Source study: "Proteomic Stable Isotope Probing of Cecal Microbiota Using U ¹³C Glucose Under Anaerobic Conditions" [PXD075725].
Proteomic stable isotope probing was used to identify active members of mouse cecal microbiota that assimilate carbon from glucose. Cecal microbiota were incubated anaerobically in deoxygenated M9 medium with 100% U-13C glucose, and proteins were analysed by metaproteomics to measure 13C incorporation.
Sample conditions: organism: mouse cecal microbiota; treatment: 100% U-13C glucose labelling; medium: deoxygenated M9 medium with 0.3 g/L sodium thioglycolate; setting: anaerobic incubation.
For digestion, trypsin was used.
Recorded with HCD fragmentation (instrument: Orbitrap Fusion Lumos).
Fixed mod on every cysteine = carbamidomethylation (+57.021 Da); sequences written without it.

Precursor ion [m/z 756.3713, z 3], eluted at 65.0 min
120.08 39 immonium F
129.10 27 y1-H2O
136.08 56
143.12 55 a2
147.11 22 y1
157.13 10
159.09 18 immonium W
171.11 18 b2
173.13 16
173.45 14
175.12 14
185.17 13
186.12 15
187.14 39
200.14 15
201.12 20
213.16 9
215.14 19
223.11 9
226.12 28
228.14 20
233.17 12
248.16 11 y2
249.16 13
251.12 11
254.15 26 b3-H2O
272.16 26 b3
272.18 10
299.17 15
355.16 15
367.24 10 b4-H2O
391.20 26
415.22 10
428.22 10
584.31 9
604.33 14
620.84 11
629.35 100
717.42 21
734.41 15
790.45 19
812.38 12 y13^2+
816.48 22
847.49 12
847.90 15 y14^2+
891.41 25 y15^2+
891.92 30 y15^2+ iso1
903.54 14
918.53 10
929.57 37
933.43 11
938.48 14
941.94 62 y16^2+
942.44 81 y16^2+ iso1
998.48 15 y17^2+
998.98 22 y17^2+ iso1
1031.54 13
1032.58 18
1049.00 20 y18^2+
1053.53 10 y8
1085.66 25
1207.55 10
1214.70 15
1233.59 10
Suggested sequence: GITITSAATTCHWTLEEFTK, probability 90%
Modifications: only the fixed ones | Chemical formula: C100H155N25O33S | Calculated monoisotopic mass: 2266.0940 Da | Precursor error: -0.8 ppm | Explained intensity: 40% | Backbone bonds with an ion: 9 of 19 | Measured neutral mass: 2266.092 Da | Residues whose order the peaks leave open: G1-I2, A8-H12, W13-F18